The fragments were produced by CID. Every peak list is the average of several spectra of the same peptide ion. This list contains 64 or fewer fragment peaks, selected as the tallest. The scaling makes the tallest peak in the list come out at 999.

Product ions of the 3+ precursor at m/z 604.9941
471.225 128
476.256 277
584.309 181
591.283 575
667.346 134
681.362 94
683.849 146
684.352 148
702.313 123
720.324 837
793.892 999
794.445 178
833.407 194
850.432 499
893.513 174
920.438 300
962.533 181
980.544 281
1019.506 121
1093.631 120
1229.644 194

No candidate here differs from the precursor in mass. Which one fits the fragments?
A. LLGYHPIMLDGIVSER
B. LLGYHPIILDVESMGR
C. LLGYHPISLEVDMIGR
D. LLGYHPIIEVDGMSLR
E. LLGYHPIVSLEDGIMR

E fits best. Series b and y, matched ions: 8 for A, 8 for B, 10 for C, 8 for D and 16 for E.

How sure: firm, 99%
Assigned peaks:
mz,ion
471.225,int(LGYH)
476.256,y4
584.309,b5
591.283,y5
681.362,b6
683.849,y12++
684.352,y12++ M+1
702.313,y6-H2O
720.324,y6
793.892,y14++
794.445,b7
833.407,y7
850.432,y15++
893.513,b8
920.438,y8
962.533,b9-H2O
980.544,b9
1019.506,y9
1093.631,b10
1229.644,y11